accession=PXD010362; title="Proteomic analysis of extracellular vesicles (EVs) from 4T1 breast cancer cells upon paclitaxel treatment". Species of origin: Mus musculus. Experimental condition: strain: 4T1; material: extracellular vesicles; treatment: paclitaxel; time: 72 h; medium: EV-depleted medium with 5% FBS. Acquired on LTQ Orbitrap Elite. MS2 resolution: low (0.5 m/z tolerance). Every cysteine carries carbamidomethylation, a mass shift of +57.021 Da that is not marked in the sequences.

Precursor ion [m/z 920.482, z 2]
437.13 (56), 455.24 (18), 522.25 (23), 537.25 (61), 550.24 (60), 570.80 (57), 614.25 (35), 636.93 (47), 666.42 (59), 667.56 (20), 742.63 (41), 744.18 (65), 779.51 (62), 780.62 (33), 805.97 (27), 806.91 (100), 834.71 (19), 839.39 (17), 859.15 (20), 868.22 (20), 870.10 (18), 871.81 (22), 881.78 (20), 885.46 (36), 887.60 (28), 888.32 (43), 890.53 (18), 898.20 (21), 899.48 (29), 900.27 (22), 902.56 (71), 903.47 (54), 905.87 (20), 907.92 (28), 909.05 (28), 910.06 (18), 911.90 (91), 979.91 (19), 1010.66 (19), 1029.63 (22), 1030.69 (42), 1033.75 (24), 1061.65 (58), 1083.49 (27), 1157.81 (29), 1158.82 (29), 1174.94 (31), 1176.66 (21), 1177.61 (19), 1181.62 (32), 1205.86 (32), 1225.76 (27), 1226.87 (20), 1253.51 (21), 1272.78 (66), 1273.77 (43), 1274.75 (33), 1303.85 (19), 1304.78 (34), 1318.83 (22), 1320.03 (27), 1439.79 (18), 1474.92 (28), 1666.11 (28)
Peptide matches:
  (pyro)-QLETIDQLHLEYAKR (prob. 0.99)
Modifications: cyclisation to pyroglutamate on the N-terminus
Elemental formula: C82H130N22O26
Protein: Alpha-actinin-4 (Actn4, P57780)
Protein's organism: Mus musculus
Precursor neutral mass: 1838.949 Da
Stretches of unproven order: Q1-E3, L8-H9, Y12-K14
Peak annotations: b4-H2O+ at 437.13, b4+ at 455.24, y4+ at 537.25, b5-H2O+ at 550.24, y10++ at 636.93, y5+ at 666.42, y5+ iso1 at 667.56, y12++ at 744.18, y6+ at 779.51, y6+ iso1 at 780.62, y7-NH3+ at 899.48, precursor-H2O++ at 911.90, y8+ at 1029.63, b9+ at 1061.65, y9+ at 1157.81, y10+ at 1272.78, y10+ iso1 at 1273.77, b11+ at 1303.85, b14+ at 1666.11